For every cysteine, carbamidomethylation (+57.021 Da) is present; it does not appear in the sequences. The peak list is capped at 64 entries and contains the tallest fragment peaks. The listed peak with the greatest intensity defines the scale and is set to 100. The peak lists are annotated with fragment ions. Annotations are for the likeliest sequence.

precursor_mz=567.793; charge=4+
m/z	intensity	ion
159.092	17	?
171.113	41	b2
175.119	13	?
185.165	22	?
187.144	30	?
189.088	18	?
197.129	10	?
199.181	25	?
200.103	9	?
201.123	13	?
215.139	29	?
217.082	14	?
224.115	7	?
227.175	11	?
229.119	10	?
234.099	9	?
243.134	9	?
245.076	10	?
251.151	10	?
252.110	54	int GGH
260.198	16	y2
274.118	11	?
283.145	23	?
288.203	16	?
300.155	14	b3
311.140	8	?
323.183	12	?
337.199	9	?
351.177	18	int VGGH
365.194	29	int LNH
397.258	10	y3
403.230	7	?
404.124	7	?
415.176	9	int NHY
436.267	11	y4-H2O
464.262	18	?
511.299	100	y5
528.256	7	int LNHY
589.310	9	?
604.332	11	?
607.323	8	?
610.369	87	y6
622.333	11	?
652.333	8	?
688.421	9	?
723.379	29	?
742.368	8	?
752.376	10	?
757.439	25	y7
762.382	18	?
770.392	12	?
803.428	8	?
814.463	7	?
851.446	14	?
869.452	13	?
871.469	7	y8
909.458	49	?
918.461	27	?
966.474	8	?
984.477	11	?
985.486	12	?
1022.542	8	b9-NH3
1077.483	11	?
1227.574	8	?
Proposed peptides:
#1 AVELLNHYVDENNFVGGHLK, 0.90
PTMs: none
Theoretical neutral mass: 2267.1335 Da
Share of listed intensity explained: 39%
Bonds covered: 8 of 19
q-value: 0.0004
Precursor neutral mass: 2267.143 Da
Residues the ladder does not order: A1-V2, L4-N12, L19-K20

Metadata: Digestion enzyme: trypsin. Ion dissociation was performed by HCD.